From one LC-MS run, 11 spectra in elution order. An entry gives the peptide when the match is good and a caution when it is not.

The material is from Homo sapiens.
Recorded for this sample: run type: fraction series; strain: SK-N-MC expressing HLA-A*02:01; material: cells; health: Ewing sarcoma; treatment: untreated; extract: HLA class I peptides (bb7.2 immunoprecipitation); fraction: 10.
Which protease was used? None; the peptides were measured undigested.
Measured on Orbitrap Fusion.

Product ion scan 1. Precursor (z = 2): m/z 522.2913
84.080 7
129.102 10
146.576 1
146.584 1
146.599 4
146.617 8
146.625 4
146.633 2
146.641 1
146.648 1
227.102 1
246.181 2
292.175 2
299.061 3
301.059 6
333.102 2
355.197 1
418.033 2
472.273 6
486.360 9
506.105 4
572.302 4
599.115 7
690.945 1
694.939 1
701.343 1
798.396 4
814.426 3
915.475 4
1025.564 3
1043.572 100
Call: KTLGGDPEKV, 0.90
Elemental formula: C45H78N12O16 | Protein: Iron-responsive element-binding protein 2 (IREB2, P48200) | Position in protein: 107-116
Peaks accounted for: 84.08 immonium K-NH3; 246.18 y2+; 472.27 y4+; 572.30 b6+; 701.34 y7+; 798.40 b8+; 814.43 y8+; 915.48 y9+; 1043.57 p+

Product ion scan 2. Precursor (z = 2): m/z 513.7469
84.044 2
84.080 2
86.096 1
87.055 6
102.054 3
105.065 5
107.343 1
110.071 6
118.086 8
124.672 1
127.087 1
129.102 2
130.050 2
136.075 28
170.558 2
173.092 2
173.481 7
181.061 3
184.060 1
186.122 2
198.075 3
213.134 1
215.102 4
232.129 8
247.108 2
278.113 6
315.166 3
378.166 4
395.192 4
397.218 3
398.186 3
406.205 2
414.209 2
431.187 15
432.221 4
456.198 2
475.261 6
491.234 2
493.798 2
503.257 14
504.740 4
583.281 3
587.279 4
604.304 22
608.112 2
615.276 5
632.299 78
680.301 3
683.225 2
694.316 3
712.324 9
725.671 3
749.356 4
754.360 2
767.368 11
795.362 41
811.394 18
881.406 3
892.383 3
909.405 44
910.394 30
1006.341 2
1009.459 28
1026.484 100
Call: RTSSAEYNV, 0.99
Elemental formula: C42H67N13O17 | Protein: Fatty acid synthase (FASN, P49327) | Position in protein: 728-736
Peaks accounted for: 84.04 immonium E-H2O; 87.06 immonium N; 102.05 immonium E; 118.09 y1+; 136.08 immonium Y; 215.10 y2-NH3+; 232.13 y2+; 278.11 int YN; 378.17 y3-NH3+; 395.19 y3+; 398.19 b7++; 414.21 b4-H2O+; 432.22 b4+; 475.26 a5+; 503.26 b5+; 504.74 p-H2O++; 604.30 a6+; 615.28 b6-NH3+; 632.30 b6+; 767.37 a7+; 795.36 b7+; 881.41 a8+; 892.38 b8-NH3+; 909.41 b8+; 1026.48 p+
Further peaks fit a co-eluting peptide: SQVEGEHQL [z=2] - 315.17 b3+; 397.22 y3+; 583.28 y5+; 712.32 y6+; 811.39 y7+

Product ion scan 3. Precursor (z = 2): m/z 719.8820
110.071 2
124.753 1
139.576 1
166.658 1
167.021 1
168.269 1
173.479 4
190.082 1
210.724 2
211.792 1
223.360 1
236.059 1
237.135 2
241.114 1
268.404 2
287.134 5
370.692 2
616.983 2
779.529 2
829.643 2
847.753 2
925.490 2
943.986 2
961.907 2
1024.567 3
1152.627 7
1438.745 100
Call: HVIHHTTVVQPNG, 0.90
Elemental formula: C63H99N21O18 | Protein: Myelin-associated neurite-outgrowth inhibitor (FAM168B, A1KXE4) | Position in protein: 114-126
Peaks accounted for: 110.07 immonium H; 190.08 y2+; 237.14 b2+; 287.13 y3+; 925.49 b8+; 1024.57 b9+; 1152.63 b10+; 1438.75 p+

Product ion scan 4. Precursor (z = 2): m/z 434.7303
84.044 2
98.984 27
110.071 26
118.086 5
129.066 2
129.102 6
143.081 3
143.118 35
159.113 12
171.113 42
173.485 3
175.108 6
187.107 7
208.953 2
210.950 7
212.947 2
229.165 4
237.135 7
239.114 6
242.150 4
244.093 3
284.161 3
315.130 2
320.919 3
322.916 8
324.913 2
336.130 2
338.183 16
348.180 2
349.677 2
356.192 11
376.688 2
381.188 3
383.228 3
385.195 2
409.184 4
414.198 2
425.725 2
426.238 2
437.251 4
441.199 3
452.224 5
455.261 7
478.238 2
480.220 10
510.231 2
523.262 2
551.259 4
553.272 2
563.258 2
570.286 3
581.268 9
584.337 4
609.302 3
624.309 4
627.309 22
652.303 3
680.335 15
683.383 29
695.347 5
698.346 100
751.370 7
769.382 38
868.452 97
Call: VAAGDVHTV, 0.99
Elemental formula: C37H61N11O13 | Protein: Ankyrin repeat and SOCS box protein 7 (ASB7, Q9H672) | Position in protein: 22-30
Peaks accounted for: 110.07 immonium H; 118.09 y1+; 129.07 int AG; 143.08 int AA; 143.12 a2+; 171.11 b2+; 237.14 int VH; 239.11 int HT; 242.15 b3+; 244.09 int AGD; 315.13 int AAGD; 338.18 y3-H2O+; 349.68 y7++; 356.19 y3+; 385.20 y8++; 409.18 int GDVH; 414.20 b5+; 425.73 p-H2O++; 437.25 y4-H2O+; 455.26 y4+; 570.29 y5+; 609.30 y6-H2O+; 627.31 y6+; 680.34 y7-H2O+; 698.35 y7+; 751.37 b8+; 769.38 y8+; 868.45 p+

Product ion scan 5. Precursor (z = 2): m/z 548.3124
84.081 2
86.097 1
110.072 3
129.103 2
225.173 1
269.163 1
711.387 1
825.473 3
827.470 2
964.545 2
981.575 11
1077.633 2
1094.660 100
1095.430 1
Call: NRGVPFRHL, 0.80
Peaks accounted for: 86.10 immonium L/I; 110.07 immonium H; 269.16 y2+; 825.47 y7+; 827.47 b7+; 964.55 y8-NH3+; 981.58 y8+

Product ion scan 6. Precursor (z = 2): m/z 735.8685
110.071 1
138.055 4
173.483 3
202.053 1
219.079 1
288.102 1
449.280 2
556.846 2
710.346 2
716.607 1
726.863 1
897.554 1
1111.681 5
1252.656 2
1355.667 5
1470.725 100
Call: AM(+15.99)SAGTLLTAHSPTP, 0.60
Peaks accounted for: 110.07 immonium H; 219.08 b2+; 288.10 b3-H2O+; 710.35 y7+; 726.86 p-H2O++; 1252.66 y13+; 1355.67 b14+; 1470.73 p+

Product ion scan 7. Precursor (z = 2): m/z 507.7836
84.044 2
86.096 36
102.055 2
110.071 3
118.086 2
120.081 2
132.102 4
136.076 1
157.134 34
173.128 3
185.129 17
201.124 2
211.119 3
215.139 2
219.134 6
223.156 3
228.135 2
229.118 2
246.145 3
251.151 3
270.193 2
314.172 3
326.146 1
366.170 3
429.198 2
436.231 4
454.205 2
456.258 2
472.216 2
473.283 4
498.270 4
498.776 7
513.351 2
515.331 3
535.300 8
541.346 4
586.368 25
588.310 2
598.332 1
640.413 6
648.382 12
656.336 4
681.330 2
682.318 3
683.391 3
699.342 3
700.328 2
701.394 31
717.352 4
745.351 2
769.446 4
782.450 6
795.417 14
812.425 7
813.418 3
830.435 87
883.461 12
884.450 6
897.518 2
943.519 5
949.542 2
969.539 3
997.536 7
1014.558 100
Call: ALEDARINL, 0.99
Elemental formula: C43H75N13O15 | Protein: Condensin complex subunit 3 (NCAPG, Q9BPX3) | Position in protein: 527-535
Peaks accounted for: 84.04 immonium E-H2O; 86.10 immonium L/I; 102.06 immonium E; 132.10 y1+; 157.13 a2+; 185.13 b2+; 228.14 y2-H2O+; 229.12 y2-NH3+; 246.15 y2+; 270.19 int RI; 314.17 b3+; 429.20 b4+; 456.26 int DARI; 472.22 int EDAR; 498.78 p-H2O++; 515.33 y4+; 586.37 y5+; 656.34 b6+; 701.39 y6+; 812.43 y7-H2O+; 813.42 y7-NH3+; 830.44 y7+; 883.46 b8+; 943.52 y8+; 1014.56 p+

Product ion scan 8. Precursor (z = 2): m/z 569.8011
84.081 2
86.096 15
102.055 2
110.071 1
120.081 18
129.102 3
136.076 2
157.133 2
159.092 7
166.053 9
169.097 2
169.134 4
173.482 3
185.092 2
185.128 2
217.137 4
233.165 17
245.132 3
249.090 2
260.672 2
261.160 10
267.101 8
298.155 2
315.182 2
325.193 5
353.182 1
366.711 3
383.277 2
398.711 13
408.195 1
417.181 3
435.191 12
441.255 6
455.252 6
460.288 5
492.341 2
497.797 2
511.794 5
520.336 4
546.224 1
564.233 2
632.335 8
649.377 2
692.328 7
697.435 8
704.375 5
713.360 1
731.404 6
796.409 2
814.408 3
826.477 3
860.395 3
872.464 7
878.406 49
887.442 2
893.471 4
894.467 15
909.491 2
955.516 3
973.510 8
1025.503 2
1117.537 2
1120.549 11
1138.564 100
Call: IMYVGDVRSV, 0.90
Elemental formula: C50H83N13O15S | Protein: DNA (cytosine-5)-methyltransferase 3A (DNMT3A, Q9Y6K1) | Position in protein: 681-690
Peaks accounted for: 86.10 immonium L/I; 136.08 immonium Y; 217.14 a2+; 245.13 b2+; 408.20 b3+; 460.29 y4+; 632.34 y6+; 731.40 y7+; 894.47 y8+; 1025.50 y9+
Further peaks fit a co-eluting peptide: FLWKEPATM(+15.99) [z=2] - 166.05 y1+; 261.16 b2+; 267.10 y2+; 435.19 y4+; 564.23 y5+; 692.33 y6+; 704.38 b5+; 872.46 b7+; 878.41 y7+; 973.51 b8+

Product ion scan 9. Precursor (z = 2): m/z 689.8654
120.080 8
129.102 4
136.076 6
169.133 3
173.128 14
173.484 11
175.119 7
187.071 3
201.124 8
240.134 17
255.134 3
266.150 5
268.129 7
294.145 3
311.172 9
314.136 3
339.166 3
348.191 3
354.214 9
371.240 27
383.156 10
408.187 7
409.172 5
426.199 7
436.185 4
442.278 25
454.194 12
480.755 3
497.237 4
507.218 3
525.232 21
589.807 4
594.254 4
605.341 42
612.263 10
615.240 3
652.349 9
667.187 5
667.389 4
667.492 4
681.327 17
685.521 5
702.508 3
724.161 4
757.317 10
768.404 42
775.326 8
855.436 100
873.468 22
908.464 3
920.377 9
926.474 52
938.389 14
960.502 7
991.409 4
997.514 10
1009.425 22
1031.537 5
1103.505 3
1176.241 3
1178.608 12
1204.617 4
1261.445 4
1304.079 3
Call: SIFASPESVTGKVG, 0.90
Elemental formula: C61H99N15O21 | Protein: Survival of motor neuron-related-splicing factor 30 (SMNDC1, O75940) | Position in protein: 197-210
Peaks accounted for: 120.08 immonium F; 173.13 a2+; 201.12 b2+; 348.19 b3+; 480.76 y10++; 589.81 y12++; 652.35 b13++; 873.47 y9+; 960.50 y10+; 1031.54 y11+; 1178.61 y12+; 1204.62 b12+

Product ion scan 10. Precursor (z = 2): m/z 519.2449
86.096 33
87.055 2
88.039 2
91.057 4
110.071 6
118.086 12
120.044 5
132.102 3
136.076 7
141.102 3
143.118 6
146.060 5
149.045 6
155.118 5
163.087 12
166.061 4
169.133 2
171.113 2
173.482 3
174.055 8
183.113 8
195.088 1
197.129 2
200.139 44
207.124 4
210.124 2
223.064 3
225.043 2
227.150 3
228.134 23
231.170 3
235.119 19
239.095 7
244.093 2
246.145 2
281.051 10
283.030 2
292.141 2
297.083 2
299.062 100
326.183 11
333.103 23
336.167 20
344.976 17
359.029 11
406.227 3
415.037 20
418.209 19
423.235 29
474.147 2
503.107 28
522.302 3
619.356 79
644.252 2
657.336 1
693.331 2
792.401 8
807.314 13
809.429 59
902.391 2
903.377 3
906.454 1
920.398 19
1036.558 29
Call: GIDDQDYLV, 0.90
Elemental formula: C45H68N10O18 | Protein: Phosphatidylinositol 5-phosphate 4-kinase type-2 gamma (PIP4K2C, Q8TBX8) | Position in protein: 116-124
Peaks accounted for: 86.10 immonium L/I; 88.04 immonium D; 118.09 y1+; 136.08 immonium Y; 143.12 a2+; 171.11 b2+; 231.17 y2+; 644.25 b6+; 807.31 b7+; 902.39 b8-H2O+; 903.38 b8-NH3+; 920.40 b8+

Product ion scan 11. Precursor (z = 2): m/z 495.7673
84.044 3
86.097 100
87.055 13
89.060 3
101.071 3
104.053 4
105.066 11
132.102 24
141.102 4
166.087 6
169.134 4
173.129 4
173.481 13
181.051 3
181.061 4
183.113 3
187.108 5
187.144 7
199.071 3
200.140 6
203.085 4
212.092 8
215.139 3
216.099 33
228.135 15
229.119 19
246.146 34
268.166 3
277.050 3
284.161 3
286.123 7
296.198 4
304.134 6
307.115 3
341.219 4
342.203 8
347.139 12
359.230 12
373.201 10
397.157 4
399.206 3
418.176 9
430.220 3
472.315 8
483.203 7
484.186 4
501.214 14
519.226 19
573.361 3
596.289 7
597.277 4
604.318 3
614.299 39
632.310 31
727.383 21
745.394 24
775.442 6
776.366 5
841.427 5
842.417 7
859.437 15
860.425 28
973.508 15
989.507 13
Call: SQMATILNL, 0.99
Elemental formula: C42H75N11O14S | Protein: Conserved oligomeric Golgi complex subunit 4 (COG4, Q9H9E3) | Position in protein: 731-739
Peaks accounted for: 84.04 immonium Q-NH3; 86.10 immonium L/I; 87.06 immonium N; 101.07 immonium Q; 104.05 immonium M; 132.10 y1+; 187.14 int TI-CO; 199.07 b2-NH3+; 203.09 int MA; 215.14 int TI; 216.10 b2+; 228.14 y2-H2O+; 229.12 y2-NH3+; 246.15 y2+; 286.12 int MAT-H2O; 304.13 int MAT; 341.22 y3-H2O+; 342.20 y3-NH3+; 347.14 b3+; 359.23 y3+; 418.18 b4+; 472.32 y4+; 501.21 b5-H2O+; 519.23 b5+; 573.36 y5+; 604.32 a6+; 614.30 b6-H2O+; 632.31 b6+; 727.38 b7-H2O+; 745.39 b7+; 775.44 y7+; 841.43 b8-H2O+; 842.42 b8-NH3+; 859.44 b8+